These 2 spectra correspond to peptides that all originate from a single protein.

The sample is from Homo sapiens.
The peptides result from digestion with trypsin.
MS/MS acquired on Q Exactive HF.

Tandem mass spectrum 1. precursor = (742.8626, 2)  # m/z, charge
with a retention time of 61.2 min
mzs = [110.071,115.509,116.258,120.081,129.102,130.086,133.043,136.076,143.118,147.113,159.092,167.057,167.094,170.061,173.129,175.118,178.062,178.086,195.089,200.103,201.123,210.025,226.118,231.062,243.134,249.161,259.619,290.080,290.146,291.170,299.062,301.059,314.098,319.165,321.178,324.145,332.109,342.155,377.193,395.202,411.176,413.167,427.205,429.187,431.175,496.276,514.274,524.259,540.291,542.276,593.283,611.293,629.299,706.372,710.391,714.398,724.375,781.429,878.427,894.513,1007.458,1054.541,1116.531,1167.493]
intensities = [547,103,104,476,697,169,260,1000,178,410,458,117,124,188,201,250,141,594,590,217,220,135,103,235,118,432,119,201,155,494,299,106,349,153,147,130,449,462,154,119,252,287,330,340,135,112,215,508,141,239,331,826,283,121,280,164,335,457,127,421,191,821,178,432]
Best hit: DDTVC(+57.02)LAK(+42.01)LHDR
Match probability: 0.90
Assignments: 110.07 [Imm-H] | 133.04 [Imm-C(cam)] | 143.12 [Imm-K(ac)] | 175.12 [y1+] | 231.06 [b2+] | 290.15 [y2+] | 314.10 [b3-H2O+] | 332.11 [b3+] | 413.17 [b4-H2O+] | 427.21 [y3+] | 431.18 [b4+] | 540.29 [y4+] | 710.39 [y5+] | 781.43 [y6+] | 894.51 [y7+] | 1054.54 [y8+]

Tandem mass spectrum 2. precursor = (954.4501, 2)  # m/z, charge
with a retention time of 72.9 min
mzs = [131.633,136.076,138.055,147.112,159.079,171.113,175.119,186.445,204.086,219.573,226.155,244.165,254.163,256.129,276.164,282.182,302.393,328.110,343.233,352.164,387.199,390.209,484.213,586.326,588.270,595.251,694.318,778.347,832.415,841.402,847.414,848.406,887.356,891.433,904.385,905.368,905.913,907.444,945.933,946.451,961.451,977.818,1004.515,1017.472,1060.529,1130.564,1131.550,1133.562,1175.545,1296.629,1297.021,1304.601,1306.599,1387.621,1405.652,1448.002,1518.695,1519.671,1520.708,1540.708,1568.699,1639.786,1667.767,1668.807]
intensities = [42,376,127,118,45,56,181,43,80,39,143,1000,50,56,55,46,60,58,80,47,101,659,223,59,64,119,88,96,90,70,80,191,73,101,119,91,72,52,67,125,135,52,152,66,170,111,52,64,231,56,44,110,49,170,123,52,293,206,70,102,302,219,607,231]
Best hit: (+26.02)-ADRDQYELLC(+57.02)LDNTR
Match probability: 0.85
Assignments: 136.08 [Imm-Y] | 175.12 [y1+] | 276.16 [y2+] | 352.16 [b3-NH3+] | 390.21 [y3+] | 484.21 [b4+] | 595.25 [b5-NH3+] | 778.35 [y6+] | 848.41 [y13++] | 887.36 [b7-NH3+] | 891.43 [y7+] | 904.39 [b7+] | 905.91 [y14++] | 945.93 [p-NH3++] | 1004.52 [y8+] | 1017.47 [b8+] | 1130.56 [b9+] | 1133.56 [y9+] | 1296.63 [y10+] | 1518.70 [b12+]

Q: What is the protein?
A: Serotransferrin (TF, P02787).

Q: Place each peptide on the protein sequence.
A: ADRDQYELLCLDNTR (237-251), DDTVCLAKLHDR (652-663).

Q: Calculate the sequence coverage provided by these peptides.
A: The covered part amounts to 27 of 698 residues (4%).